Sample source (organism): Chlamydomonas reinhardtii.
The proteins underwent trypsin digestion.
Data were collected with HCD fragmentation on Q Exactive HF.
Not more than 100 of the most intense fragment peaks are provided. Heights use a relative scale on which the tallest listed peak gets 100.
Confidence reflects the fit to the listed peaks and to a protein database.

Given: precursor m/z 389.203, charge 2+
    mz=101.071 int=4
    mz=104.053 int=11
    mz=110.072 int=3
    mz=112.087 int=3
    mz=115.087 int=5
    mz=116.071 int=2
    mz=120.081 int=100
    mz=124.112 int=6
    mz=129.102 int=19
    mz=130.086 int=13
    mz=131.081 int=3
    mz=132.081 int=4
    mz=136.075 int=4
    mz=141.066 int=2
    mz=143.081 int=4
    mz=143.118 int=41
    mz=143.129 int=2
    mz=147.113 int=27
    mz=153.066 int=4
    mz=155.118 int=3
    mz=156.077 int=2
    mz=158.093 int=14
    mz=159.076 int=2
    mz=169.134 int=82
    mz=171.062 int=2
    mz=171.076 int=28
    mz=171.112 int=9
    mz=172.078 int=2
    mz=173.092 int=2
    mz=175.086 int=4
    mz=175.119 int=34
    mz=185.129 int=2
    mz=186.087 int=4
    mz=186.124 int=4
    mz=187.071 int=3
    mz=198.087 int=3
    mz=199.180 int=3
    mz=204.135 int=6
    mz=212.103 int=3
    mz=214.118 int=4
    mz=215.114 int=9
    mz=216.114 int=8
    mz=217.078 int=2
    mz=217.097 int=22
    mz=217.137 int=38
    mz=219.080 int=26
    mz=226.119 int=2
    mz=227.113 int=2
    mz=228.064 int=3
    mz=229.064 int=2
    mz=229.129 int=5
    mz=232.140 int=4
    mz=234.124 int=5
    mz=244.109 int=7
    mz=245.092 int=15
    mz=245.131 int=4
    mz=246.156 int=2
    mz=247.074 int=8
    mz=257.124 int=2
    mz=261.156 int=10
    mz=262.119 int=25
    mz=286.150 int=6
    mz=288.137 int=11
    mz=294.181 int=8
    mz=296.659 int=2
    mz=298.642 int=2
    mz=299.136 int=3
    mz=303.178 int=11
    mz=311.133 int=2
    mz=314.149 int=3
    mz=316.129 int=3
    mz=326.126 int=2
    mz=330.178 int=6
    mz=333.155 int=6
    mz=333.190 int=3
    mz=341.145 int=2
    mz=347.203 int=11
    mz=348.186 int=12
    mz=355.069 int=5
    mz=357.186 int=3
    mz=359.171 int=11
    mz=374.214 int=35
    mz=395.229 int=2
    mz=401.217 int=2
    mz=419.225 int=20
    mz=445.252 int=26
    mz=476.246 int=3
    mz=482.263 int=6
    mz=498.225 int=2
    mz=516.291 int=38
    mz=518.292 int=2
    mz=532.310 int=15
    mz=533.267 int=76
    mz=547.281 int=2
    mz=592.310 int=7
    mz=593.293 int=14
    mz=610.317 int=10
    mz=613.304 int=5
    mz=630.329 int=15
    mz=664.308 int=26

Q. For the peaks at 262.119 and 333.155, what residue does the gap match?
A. Gap: 71.036 | Match: alanine (A) | Residue mass: 71.037

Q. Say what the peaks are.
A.
m/z 175.12: y(1) +R
m/z 232.14: y(2) +G
m/z 303.18: y(3) +A
m/z 374.21: y(4) +A
m/z 445.25: y(5) +A
m/z 516.29: y(6) +A
m/z 630.33: y(7) +N
m/z 262.12: b(2) +FN
m/z 333.16: b(3) +A
m/z 158.09: y(1)-NH3
m/z 215.11: y(2)-NH3
m/z 286.15: y(3)-NH3
m/z 357.19: y(4)-NH3
m/z 613.30: y(7)-NH3
m/z 244.11: b(2)-H2O
m/z 245.09: b(2)-NH3
m/z 316.13: b(3)-NH3
m/z 234.12: a(2)
m/z 214.12: int(AAA)
m/z 257.12: int(NAA)
m/z 112.09: immonium R-NH3
m/z 120.08: immonium F

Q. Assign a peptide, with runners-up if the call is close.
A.
* FNAAAAGR (good)

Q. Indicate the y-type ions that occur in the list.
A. y1, y2, y3, y4, y5, y6 and y7.